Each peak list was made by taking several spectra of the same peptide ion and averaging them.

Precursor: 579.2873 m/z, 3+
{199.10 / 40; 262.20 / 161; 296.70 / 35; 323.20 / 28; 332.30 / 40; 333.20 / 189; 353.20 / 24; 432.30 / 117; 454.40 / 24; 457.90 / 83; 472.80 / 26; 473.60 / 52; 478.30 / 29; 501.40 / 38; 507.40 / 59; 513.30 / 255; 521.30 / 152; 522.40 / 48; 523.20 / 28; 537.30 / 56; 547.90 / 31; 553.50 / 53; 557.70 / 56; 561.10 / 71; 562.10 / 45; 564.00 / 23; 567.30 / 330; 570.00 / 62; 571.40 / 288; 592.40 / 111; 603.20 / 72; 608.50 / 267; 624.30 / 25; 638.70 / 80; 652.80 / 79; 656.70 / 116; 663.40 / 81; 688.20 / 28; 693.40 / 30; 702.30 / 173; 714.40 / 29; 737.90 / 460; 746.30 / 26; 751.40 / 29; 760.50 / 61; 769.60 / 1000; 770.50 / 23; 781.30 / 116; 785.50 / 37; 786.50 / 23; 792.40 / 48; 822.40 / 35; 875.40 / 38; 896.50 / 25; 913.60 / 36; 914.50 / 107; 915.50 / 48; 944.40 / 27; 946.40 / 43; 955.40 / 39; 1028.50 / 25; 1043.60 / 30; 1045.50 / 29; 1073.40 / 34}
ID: VVPPQPYYEAC[Carbamidomethyl]VASR
Chance of being right: 99%
Mods: carbamidomethylation on C11 | Molecular formula: C78H118N20O23S | Calculated monoisotopic mass: 1734.8399 Da | Intensity explained: 55% | Source protein: Mucin-5B (MUC5B, Q98UI9)
Marked peaks: {"y2": 262.20, "y3": 333.20, "y4": 432.30, "y5": 592.40, "y5^2": 296.70, "y6": 663.40, "y7": 792.40, "y8": 955.40, "y8^2": 478.30, "y10^2": 608.50, "y13^2": 769.60, "b2": 199.10, "b5": 521.30, "b8^2": 472.80, "b9^2": 537.30, "b11^2": 652.80, "b12^2": 702.30, "b13^2": 737.90, "b14^2 or b7": 781.30, "b5 M+1": 522.40}

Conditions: The material is from Gallus gallus. Fragmentation | CID. Fragment tolerance: 0.5 m/z.